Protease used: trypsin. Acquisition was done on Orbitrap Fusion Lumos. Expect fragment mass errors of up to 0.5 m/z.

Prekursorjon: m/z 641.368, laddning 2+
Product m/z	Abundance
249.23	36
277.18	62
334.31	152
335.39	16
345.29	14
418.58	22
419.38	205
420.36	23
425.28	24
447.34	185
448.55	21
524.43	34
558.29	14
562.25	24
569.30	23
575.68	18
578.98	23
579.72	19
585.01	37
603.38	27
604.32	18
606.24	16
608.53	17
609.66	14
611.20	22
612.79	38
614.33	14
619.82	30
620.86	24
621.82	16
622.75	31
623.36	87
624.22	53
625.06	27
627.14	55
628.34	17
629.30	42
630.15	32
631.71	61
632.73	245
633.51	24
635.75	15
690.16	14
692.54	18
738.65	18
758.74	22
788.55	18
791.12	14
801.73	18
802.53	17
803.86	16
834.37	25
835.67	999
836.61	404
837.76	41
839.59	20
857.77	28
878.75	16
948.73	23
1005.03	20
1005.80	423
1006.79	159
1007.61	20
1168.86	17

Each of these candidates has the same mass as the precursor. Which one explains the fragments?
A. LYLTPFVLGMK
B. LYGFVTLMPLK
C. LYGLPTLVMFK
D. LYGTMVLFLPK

C, sequence LYGLPTLVMFK.

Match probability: 0.99
Ions assigned:
835.67  y7+
1005.80  y9+
836.61  y7+ M+1
632.73  precursor-H2O++
419.38  a4+
447.34  b4+
1006.79  y9+ M+1
334.31  b3+
585.01  y10++
249.23  a2+
524.43  y4+
857.77  b8+
425.28  y3+
948.73  y8+
758.74  b7+
418.58  y7++
839.59  b8-H2O+